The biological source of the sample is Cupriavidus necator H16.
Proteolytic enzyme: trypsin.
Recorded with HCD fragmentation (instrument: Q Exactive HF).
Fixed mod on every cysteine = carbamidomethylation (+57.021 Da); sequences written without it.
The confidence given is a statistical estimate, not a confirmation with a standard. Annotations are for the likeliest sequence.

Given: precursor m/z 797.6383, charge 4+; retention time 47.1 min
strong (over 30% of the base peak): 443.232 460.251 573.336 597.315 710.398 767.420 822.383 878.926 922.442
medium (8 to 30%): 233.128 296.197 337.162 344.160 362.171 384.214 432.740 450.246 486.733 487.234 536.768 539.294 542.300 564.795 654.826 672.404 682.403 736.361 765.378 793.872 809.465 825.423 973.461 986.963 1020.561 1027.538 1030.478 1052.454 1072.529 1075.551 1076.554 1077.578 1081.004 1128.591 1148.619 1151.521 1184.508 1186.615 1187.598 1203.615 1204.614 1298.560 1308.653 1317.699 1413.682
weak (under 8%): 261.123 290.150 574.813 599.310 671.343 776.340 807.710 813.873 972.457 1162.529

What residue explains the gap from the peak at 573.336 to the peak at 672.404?
The residue mass of valine (V) is 99.068, which matches the gap of 99.068.

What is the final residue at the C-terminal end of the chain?
Residue: arginine (R).

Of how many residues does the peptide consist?
It contains 30 residues.

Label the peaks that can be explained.
y15++ at 822.383; b8 at 767.420; y4 at 460.251; b7 at 710.398; y17++ at 922.442; b6 at 597.315; y5 at 573.336; y16++ at 878.926; y13++ at 736.361; y10 at 1077.578; b10 at 1027.538; y19++ at 1030.478; b5 at 450.246; y14++ at 793.872; internal PY-CO at 233.128; y20++ at 1081.004; y18++ at 986.963; y11 at 1148.619; y9 at 1020.561; b11++ at 564.795; y12++ at 654.826; b14-H2O at 1413.682; y6 at 672.404; y10++ at 539.294; y12 at 1308.653; b11 at 1128.591; b8++ at 384.214; b4 at 337.162; internal PYT at 362.171; b9++ at 432.740; internal PYT-H2O at 344.160; y7 at 809.465; a7 at 682.403; b12-H2O++ at 599.310; y21++ at 1162.529; y15-NH3++ at 813.873; y11++ at 574.813; y22+++ at 807.710; internal PY at 261.123

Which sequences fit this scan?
{"HAGAIFLGPYTSESLGDYCAGPNHVLPTSR": "confident"}
Probable second peptide in the scan: LGRPSGEGAM(ox)VLQDEDILETIK (3+, m/z 796.41): b9 at 825.423; b10 at 972.457; y9 at 1075.551; y10 at 1203.615